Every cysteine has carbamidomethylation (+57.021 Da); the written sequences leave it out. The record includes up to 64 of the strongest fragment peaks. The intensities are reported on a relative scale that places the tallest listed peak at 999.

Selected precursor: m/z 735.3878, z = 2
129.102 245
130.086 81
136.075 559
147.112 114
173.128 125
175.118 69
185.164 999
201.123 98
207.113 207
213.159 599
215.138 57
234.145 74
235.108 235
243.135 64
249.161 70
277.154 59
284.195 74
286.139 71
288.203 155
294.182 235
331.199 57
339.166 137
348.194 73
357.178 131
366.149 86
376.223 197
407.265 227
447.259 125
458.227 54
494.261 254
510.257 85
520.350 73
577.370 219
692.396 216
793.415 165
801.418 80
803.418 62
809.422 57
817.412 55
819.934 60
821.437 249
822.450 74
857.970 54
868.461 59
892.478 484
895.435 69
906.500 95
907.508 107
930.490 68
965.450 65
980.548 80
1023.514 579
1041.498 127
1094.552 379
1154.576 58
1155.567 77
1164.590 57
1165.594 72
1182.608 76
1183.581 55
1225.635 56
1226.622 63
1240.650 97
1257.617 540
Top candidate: VIYAMAEDGLLFK
Confidence: confident
Mass error: -1.7 ppm; Share of listed intensity explained: 68%; Bonds covered: 11 of 12; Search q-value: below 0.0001; Measured neutral mass: 1468.761 Da; Stretches of unproven order: V1-I2
Fragment annotation:
185.16	a2
213.16	b2
1023.51	y9
136.08	Imm-Y
1257.62	y11
892.48	y8
1094.55	y10
821.44	y7
129.10	y1-H2O
235.11	internal YA
294.18	y2
407.27	y3
577.37	y5
692.40	y6
207.11	internal YA-CO
376.22	b3
447.26	b4
147.11	y1
366.15	internal YAM
130.09	y1-NH3
284.20	internal GLL
348.19	internal IYA
520.35	y4
286.14	internal DGL
277.15	y2-NH3

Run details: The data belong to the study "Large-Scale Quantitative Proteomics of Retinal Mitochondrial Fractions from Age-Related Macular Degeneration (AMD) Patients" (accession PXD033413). Origin (species): Homo sapiens. Sample details: material: retinal pigment epithelium, organelle-enriched fraction; clinical group: early AMD (Minnesota Grading System stage 2). Proteolysis was carried out with trypsin. What were the spectra measured on? Orbitrap Fusion Lumos.